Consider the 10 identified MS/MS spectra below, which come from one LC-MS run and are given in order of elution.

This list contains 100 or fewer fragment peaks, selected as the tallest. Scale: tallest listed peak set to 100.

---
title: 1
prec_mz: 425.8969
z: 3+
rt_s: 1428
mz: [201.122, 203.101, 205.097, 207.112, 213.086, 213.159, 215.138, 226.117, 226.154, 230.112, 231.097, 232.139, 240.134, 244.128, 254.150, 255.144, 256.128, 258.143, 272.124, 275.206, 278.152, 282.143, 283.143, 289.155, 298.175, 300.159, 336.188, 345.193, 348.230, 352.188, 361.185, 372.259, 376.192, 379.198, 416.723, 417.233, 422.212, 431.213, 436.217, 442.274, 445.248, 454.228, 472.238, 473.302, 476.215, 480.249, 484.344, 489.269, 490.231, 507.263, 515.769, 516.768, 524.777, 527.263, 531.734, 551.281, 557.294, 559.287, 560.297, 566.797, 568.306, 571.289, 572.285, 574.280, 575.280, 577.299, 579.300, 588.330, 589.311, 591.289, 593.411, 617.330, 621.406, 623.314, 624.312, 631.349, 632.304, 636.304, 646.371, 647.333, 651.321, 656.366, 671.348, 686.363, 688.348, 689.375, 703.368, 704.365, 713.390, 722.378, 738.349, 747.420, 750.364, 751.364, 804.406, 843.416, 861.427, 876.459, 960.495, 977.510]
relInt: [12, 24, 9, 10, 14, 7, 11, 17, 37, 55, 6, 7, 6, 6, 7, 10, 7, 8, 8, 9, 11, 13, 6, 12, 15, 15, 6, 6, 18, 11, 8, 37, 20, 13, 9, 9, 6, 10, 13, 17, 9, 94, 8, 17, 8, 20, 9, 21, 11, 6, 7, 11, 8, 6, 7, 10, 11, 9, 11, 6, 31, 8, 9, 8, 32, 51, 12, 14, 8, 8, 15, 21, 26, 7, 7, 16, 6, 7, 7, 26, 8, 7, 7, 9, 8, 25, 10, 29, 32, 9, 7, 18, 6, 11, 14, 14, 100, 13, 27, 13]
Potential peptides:
* VGAATETELKEK (confidence 90%)
Backbone bonds with an ion: 6 of 11 | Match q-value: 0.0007 | Order not fixed by the main ion series: V1-G2, E8-K12
Marked peaks: y5 = 646.371; y6 = 747.420; y7 = 876.459; y8 = 977.510; y9^2+ = 524.777; y10^2+ = 560.297; y2-H2O = 258.143; y8-NH3 = 960.495; y8-H2O^2+ = 480.249; y9-H2O^2+ = 515.769

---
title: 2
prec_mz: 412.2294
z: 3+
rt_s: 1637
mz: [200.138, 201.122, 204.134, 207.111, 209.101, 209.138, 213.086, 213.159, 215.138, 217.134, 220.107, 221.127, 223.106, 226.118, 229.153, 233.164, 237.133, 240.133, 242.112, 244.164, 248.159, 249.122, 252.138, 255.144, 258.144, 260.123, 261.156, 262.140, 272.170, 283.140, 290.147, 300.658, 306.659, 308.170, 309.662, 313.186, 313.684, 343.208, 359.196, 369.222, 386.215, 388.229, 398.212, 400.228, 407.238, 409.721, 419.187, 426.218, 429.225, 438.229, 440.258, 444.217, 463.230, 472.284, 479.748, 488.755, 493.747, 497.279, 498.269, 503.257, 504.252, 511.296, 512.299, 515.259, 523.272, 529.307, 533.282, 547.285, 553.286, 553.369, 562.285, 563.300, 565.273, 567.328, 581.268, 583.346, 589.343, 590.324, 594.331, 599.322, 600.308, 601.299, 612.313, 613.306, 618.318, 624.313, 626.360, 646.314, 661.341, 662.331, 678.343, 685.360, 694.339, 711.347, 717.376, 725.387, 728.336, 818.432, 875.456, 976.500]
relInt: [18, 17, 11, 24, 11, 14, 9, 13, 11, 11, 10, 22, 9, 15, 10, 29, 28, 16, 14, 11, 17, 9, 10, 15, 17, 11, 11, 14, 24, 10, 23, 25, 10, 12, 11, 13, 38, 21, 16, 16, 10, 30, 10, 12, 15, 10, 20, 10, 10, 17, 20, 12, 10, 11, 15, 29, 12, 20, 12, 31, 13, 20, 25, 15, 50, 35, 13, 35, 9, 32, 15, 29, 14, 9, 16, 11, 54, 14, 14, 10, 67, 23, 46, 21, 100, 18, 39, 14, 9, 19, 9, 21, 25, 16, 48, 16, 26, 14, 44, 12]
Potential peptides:
* LFVGTVAKEDR (confidence 99%)
Backbone bonds with an ion: 8 of 10 | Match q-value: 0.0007 | Order not fixed by the main ion series: L1-F2, D10-R11
Marked peaks: y2 = 290.147; y3 = 419.187; y4 = 547.285; y5 = 618.318; y5^2+ = 309.662; y6 = 717.376; y6^2+ = 359.196; y7 = 818.432; y7^2+ = 409.721; y8 = 875.456; y8^2+ = 438.229; b2 = 261.156; y5-H2O = 600.308; y5-NH3 = 601.299; y5-H2O^2+ = 300.658; y8-H2O^2+ = 429.225; a2 = 233.164; internal-VGT-H2O = 240.133; internal-VGT = 258.144

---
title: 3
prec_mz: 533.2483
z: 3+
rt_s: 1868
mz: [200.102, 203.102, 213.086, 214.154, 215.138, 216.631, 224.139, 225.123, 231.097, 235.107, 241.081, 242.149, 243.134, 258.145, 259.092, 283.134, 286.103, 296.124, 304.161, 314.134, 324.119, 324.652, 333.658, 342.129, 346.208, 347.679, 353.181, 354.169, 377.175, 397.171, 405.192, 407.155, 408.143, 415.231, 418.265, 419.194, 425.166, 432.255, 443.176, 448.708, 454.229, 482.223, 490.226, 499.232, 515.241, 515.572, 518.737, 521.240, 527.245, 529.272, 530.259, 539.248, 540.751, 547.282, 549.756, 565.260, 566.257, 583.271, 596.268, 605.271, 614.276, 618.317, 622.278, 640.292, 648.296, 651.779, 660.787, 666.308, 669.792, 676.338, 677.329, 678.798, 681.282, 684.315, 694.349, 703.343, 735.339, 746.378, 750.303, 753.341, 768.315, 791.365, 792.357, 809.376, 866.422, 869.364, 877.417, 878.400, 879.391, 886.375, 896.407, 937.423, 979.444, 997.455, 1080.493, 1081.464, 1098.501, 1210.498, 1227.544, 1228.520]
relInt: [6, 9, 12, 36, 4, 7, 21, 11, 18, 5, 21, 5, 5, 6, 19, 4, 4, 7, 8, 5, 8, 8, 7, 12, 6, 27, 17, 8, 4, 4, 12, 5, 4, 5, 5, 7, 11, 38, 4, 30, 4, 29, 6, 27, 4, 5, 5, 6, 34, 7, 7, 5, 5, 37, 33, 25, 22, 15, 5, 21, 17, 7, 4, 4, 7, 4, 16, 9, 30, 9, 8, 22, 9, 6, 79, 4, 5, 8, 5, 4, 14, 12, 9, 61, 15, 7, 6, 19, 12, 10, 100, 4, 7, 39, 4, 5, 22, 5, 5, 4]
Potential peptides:
* QIEETTSDFDREK (confidence 99%)
Backbone bonds with an ion: 10 of 12 | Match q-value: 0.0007 | Order not fixed by the main ion series: R11-K13
Marked peaks: y3 = 432.255; y3^2+ = 216.631; y4 = 547.282; y5 = 694.349; y5^2+ = 347.679; y6 = 809.376; y6^2+ = 405.192; y7 = 896.407; y7^2+ = 448.708; y8 = 997.455; y8^2+ = 499.232; y9 = 1098.501; y9^2+ = 549.756; y10 = 1227.544; y10^2+ = 614.276; y11^2+ = 678.798; y12^2+ = 735.339; b2 = 242.149; y2-H2O = 258.145; y3-NH3 = 415.231; y4-H2O = 529.272; y4-NH3 = 530.259; y5-H2O = 676.338; y5-NH3 = 677.329; y6-H2O = 791.365; y6-NH3 = 792.357; y7-H2O = 878.400; y8-H2O = 979.444; y8-H2O^2+ = 490.226; y9-H2O = 1080.493; y9-H2O^2+ = 540.751; y10-H2O^2+ = 605.271; y11-H2O^2+ = 669.792; b2-H2O = 224.139; b2-NH3 = 225.123; b3-H2O = 353.181; b3-NH3 = 354.169; b4-H2O = 482.223; b5-H2O = 583.271; b6-H2O = 684.315; b8-H2O = 886.375; a2 = 214.154; precursor-H2O^3+ = 527.245; internal-TT = 203.102; internal-ET-H2O = 213.086; internal-IE-CO = 215.138; internal-ET = 231.097; internal-EE-H2O = 241.081; internal-IE = 243.134; internal-EE = 259.092

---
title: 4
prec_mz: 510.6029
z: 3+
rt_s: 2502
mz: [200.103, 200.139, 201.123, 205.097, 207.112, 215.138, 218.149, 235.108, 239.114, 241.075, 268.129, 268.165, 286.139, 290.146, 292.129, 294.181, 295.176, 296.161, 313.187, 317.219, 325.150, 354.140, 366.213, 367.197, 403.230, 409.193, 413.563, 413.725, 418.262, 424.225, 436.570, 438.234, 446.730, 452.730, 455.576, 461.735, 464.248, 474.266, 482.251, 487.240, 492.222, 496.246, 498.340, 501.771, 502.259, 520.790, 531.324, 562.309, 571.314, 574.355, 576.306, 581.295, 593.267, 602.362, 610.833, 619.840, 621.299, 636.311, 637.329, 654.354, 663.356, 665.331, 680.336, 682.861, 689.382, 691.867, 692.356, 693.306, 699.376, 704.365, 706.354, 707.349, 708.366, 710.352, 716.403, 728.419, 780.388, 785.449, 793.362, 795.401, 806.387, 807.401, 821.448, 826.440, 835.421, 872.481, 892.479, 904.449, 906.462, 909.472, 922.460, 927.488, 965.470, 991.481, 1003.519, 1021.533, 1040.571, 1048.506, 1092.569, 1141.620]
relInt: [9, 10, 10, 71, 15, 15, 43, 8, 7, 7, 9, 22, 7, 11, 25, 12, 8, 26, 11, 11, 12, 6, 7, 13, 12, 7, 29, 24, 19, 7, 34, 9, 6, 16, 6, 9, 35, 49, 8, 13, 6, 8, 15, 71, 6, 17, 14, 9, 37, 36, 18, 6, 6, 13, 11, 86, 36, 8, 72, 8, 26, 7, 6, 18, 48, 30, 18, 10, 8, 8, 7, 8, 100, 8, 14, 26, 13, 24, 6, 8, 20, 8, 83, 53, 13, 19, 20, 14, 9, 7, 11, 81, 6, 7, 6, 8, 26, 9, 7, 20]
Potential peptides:
* FGSPTITHDGVTVAK (confidence 99%)
Backbone bonds with an ion: 12 of 14 | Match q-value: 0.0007 | Order not fixed by the main ion series: G10-V11, A14-K15
Marked peaks: y2 = 218.149; y3 = 317.219; y4 = 418.262; y6 = 574.355; y7 = 689.382; y8 = 826.440; y8^2+ = 413.725; y9 = 927.488; y9^2+ = 464.248; y10 = 1040.571; y10^2+ = 520.790; y11 = 1141.620; y11^2+ = 571.314; y12^2+ = 619.840; y12^3+ = 413.563; y13^2+ = 663.356; y14^2+ = 691.867; b2 = 205.097; b3 = 292.129; b7 = 704.365; y2-H2O = 200.139; y2-NH3 = 201.123; y9-H2O = 909.472; y11-H2O^2+ = 562.309; y12-H2O^2+ = 610.833; y13-H2O^2+ = 654.354; y14-H2O^2+ = 682.861; internal-SPT-H2O = 268.129; internal-SPT = 286.139; internal-THD = 354.140

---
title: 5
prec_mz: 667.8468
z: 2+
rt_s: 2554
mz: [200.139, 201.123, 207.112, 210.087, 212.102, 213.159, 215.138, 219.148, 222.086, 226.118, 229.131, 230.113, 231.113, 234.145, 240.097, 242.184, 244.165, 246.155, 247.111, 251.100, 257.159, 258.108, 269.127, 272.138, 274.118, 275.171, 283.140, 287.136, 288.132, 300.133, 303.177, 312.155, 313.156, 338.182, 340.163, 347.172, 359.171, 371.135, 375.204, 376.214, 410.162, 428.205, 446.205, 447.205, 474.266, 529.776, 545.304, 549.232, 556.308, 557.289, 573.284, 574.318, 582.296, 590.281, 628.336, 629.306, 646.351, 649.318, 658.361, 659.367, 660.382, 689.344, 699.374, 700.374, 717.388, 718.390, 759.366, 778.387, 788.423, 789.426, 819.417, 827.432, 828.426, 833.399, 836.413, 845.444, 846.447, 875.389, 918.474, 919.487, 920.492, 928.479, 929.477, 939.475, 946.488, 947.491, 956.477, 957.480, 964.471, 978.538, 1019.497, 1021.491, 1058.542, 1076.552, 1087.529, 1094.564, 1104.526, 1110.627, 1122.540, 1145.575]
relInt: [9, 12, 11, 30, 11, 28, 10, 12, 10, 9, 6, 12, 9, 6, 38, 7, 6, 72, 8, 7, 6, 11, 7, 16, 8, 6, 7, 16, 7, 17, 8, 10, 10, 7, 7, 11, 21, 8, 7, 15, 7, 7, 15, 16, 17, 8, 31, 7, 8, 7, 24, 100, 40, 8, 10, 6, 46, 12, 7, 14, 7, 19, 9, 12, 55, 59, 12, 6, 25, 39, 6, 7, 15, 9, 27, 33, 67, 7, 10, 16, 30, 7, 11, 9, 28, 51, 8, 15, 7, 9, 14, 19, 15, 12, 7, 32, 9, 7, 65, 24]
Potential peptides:
* LVTGQFDPTTQK (confidence 99%)
Backbone bonds with an ion: 8 of 11 | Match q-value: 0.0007 | Order not fixed by the main ion series: L1-V2, P8-T9, Q11-K12
Marked peaks: y2 = 275.171; y3 = 376.214; y5 = 574.318; y6 = 689.344; y7 = 836.413; y8 = 964.471; y9 = 1021.491; y10 = 1122.540; b2 = 213.159; b6 = 646.351; y2-H2O = 257.159; y5-H2O = 556.308; y5-NH3 = 557.289; y10-H2O = 1104.526; internal-TGQ = 287.136

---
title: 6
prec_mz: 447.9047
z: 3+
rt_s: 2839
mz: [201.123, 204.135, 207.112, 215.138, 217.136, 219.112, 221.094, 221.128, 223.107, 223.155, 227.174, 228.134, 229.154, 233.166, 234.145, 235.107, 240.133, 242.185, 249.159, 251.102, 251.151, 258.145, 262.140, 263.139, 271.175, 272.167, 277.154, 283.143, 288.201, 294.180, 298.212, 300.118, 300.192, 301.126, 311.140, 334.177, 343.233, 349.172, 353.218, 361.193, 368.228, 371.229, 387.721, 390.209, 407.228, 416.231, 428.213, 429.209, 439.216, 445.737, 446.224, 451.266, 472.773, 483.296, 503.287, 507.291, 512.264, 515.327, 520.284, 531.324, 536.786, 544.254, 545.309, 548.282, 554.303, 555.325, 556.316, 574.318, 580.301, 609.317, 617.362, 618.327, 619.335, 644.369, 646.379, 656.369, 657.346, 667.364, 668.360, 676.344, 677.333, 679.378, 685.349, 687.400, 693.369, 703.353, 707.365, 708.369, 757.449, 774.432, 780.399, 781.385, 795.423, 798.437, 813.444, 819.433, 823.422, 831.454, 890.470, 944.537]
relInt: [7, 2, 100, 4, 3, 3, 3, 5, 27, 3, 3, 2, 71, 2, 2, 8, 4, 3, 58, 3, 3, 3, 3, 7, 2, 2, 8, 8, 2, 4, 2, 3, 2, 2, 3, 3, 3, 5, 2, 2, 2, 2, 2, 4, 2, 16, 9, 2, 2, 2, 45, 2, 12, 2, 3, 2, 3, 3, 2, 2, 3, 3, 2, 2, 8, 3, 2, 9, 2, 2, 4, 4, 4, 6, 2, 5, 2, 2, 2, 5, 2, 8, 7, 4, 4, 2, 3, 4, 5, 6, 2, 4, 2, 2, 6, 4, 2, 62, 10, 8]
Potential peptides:
* SFYIGSLKPSDK (confidence 99%)
Backbone bonds with an ion: 9 of 11 | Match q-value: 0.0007 | Order not fixed by the main ion series: S1-F2, D11-K12
Marked peaks: y2 = 262.140; y3 = 349.172; y4 = 446.224; y5 = 574.318; y6 = 687.400; y7 = 774.432; y7^2+ = 387.721; y8 = 831.454; y8^2+ = 416.231; y9 = 944.537; y9^2+ = 472.773; y10^2+ = 554.303; b2 = 235.107; y4-H2O = 428.213; y8-H2O = 813.444; y8-H2O^2+ = 407.228; a2 = 207.112; internal-SL = 201.123; internal-IGS-H2O = 240.133; internal-LK = 242.185; internal-YI-CO = 249.159; internal-IGS = 258.145; internal-YI = 277.154; internal-FY-CO = 283.143; internal-PSD = 300.118; internal-FY = 311.140; internal-YIG = 334.177; internal-IGSL = 371.229

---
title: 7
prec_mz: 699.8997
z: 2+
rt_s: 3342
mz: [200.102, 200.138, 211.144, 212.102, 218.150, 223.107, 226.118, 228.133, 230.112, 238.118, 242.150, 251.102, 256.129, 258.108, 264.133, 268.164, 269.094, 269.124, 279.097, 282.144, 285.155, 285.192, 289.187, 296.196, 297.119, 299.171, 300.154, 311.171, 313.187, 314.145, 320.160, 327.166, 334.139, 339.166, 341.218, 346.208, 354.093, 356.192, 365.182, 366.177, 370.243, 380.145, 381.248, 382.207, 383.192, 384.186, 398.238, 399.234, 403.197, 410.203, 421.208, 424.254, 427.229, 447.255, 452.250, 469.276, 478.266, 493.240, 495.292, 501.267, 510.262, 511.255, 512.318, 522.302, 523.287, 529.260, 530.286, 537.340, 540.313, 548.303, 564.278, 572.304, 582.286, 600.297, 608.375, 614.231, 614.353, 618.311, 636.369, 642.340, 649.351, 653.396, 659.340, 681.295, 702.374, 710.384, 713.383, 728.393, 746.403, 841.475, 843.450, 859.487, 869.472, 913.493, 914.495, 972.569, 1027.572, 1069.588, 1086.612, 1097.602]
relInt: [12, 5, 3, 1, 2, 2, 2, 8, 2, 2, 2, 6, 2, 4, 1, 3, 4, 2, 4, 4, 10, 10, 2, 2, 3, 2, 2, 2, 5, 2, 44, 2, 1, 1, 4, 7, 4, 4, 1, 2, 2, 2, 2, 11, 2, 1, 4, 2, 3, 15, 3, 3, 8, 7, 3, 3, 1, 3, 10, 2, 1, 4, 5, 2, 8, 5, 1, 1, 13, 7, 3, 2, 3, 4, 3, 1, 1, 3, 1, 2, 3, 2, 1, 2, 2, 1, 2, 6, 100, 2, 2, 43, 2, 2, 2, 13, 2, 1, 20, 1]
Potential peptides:
* AAGLNIIPTTTGAAK (confidence 99%)
Backbone bonds with an ion: 11 of 14 | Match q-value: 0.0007 | Order not fixed by the main ion series: A1-G3, A14-K15
Marked peaks: y2 = 218.150; y3 = 289.187; y4 = 346.208; y5 = 447.255; y6 = 548.303; y7 = 649.351; y8 = 746.403; y9 = 859.487; y10 = 972.569; y11 = 1086.612; b3 = 200.102; b4 = 313.187; b5 = 427.229; b6 = 540.313; b7 = 653.396; y2-H2O = 200.138; y8-H2O = 728.393; y9-H2O = 841.475; y11-NH3 = 1069.588; b5-NH3 = 410.203; b6-H2O = 522.302; b6-NH3 = 523.287; b7-NH3 = 636.369; a4 = 285.192; a5 = 399.234; a6 = 512.318; internal-IP = 211.144; internal-TGA-H2O = 212.102; internal-LN = 228.133; internal-TGA = 230.112; internal-AGL = 242.150; internal-PTT-H2O = 282.144; internal-GLN = 285.155; internal-PTT = 300.154; internal-LNI = 341.218; internal-AGLN = 356.192; internal-GLNI = 398.238; internal-PTTTGA = 529.260

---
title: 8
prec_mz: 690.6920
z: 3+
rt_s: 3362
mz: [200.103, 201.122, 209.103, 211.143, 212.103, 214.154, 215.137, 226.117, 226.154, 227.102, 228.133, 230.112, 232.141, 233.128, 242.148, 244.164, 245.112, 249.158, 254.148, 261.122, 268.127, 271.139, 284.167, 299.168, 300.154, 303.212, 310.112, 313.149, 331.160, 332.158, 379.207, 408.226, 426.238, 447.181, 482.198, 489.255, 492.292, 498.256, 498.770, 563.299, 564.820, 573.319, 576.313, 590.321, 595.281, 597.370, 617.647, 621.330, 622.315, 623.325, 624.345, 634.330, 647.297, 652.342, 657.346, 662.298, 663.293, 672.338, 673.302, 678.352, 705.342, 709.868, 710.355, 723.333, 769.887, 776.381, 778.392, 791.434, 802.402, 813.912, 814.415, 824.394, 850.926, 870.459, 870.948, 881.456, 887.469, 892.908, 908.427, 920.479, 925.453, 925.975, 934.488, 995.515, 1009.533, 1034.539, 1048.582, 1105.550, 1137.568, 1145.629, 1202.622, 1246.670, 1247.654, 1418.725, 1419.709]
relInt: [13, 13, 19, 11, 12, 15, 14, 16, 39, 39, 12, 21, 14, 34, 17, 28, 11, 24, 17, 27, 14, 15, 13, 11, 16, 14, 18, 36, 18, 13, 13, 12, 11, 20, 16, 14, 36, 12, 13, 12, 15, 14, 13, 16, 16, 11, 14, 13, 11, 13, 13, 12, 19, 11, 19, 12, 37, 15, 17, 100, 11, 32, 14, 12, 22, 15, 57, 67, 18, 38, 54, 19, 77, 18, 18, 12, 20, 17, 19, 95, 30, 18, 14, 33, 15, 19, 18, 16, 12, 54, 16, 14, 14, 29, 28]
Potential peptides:
* TTQIAHGDTPKEIGEIFGR (confidence 99%)
Backbone bonds with an ion: 15 of 18 | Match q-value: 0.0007 | Order not fixed by the main ion series: G7-D8, G18-R19
Marked peaks: y2 = 232.141; y3 = 379.207; y4 = 492.292; y5 = 621.330; y6 = 678.352; y7 = 791.434; y8 = 920.479; y9 = 1048.582; y10 = 1145.629; y10^2+ = 573.319; y11 = 1246.670; y13 = 1418.725; y13^2+ = 709.868; y14^2+ = 778.392; y15^2+ = 813.912; y16^2+ = 870.459; y17^2+ = 934.488; y17^3+ = 623.325; b3 = 331.160; b6 = 652.342; b8 = 824.394; b9 = 925.453; y14-NH3^2+ = 769.887; y17-NH3^2+ = 925.975; b3-H2O = 313.149; b4-H2O = 426.238; b5-NH3 = 498.256; b6-H2O = 634.330; b9-NH3 = 908.427; a6 = 624.345; internal-AH = 209.103; internal-TQ-H2O = 212.103; internal-QI-CO = 214.154; internal-PK = 226.154; internal-TQ = 230.112; internal-QI = 242.148; internal-EIG = 300.154; internal-HGD = 310.112; y15^2+ M+1 = 814.415

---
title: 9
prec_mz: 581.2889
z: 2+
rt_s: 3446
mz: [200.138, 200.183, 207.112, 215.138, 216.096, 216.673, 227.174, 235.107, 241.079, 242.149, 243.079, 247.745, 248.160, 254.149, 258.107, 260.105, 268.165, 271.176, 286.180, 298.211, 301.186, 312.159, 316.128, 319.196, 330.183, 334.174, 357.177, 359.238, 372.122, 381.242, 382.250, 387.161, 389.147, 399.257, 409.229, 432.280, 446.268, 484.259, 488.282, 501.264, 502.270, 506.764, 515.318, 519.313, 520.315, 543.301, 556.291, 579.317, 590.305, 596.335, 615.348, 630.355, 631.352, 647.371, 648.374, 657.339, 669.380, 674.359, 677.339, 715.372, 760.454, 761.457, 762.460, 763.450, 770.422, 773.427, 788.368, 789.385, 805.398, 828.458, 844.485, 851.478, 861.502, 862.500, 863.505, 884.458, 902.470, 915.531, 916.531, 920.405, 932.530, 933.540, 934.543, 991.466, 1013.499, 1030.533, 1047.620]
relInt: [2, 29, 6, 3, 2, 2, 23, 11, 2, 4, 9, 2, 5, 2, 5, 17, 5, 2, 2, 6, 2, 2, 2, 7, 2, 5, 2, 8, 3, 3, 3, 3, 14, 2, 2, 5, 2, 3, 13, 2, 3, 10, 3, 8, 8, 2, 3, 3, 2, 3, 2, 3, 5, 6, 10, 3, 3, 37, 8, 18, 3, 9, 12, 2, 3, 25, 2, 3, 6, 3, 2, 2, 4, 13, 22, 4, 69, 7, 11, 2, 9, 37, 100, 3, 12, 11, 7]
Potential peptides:
* MQEVWEAIR (confidence 99%)
Backbone bonds with an ion: 6 of 8 | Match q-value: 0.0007 | Order not fixed by the main ion series: A7-R9
Marked peaks: y3 = 359.238; y4 = 488.282; y5 = 674.359; y6 = 773.427; y7 = 902.470; y8 = 1030.533; b2 = 260.105; b3 = 389.147; y2-NH3 = 271.176; y5-NH3 = 657.339; y7-H2O = 884.458; y8-NH3 = 1013.499; y8-H2O^2+ = 506.764; b2-NH3 = 243.079; b3-NH3 = 372.122; internal-QEV = 357.177

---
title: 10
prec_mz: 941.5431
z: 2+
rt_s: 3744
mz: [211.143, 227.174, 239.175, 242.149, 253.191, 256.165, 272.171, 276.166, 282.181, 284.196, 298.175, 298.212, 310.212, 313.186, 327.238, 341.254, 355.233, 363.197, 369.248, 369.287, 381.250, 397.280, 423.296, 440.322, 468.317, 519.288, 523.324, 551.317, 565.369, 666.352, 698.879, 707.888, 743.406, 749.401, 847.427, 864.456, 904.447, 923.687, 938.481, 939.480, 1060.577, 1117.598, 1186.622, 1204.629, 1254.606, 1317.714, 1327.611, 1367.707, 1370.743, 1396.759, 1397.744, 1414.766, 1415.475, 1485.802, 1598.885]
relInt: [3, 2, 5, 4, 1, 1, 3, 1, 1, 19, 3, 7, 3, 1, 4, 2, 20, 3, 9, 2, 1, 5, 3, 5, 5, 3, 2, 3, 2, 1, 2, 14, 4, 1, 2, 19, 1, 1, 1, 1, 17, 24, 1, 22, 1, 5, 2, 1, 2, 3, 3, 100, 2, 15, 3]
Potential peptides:
* VAILAPLSGPVPTFGVSTR (confidence 99%)
Backbone bonds with an ion: 12 of 18 | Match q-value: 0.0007 | Order not fixed by the main ion series: V1-I3, P10-V11, P12-T13, G15-V16, T18-R19
Marked peaks: y2 = 276.166; y3 = 363.197; y5 = 519.288; y6 = 666.352; y8 = 864.456; y10 = 1060.577; y11 = 1117.598; y12 = 1204.629; y13 = 1317.714; y14 = 1414.766; y14^2+ = 707.888; y15 = 1485.802; y15^2+ = 743.406; y16 = 1598.885; b3 = 284.196; b4 = 397.280; b5 = 468.317; b6 = 565.369; y8-NH3 = 847.427; y12-H2O = 1186.622; y14-H2O = 1396.759; y14-NH3 = 1397.744; y14-H2O^2+ = 698.879; a4 = 369.287; a5 = 440.322; internal-PL = 211.143; internal-IL = 227.174; internal-LAP = 282.181; internal-PLS = 298.175; internal-AIL = 298.212; internal-AILA = 369.248; internal-PLSGPV = 551.317

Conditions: Sample conditions: organism: enrichment culture dominated by Candidatus Alkanivorans nitratireducens; material: enrichment culture cells; treatment: butane and nitrate; time: Phase 2 (nitrite reduction after nitrate depletion); setting: anaerobic bioreactor. The enzyme used for digestion was trypsin. Instrument: Q Exactive; fragmentation: HCD.